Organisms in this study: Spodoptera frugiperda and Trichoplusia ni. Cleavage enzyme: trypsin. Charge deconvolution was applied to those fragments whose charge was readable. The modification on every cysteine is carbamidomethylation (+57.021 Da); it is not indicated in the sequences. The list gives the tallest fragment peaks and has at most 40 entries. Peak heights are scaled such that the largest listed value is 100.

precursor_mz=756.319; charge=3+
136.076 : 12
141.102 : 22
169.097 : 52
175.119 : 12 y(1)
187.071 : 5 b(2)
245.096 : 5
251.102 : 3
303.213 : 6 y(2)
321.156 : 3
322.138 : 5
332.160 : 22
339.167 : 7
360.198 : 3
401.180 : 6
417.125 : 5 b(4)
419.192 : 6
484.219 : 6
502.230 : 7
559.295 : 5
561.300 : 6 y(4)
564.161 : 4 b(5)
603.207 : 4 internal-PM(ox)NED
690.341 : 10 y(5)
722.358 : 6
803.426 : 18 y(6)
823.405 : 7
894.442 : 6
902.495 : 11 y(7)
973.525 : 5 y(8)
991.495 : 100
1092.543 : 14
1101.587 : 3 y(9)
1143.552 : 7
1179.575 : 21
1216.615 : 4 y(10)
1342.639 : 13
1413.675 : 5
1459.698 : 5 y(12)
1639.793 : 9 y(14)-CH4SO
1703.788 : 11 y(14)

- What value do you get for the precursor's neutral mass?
  Taking the proton mass 1.00728 off the m/z and then multiplying by 3 gives 2265.935 Da.

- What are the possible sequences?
  ADDDM(ox)PM(ox)NEDQAVLEEEKR
Reliability: secure, 99%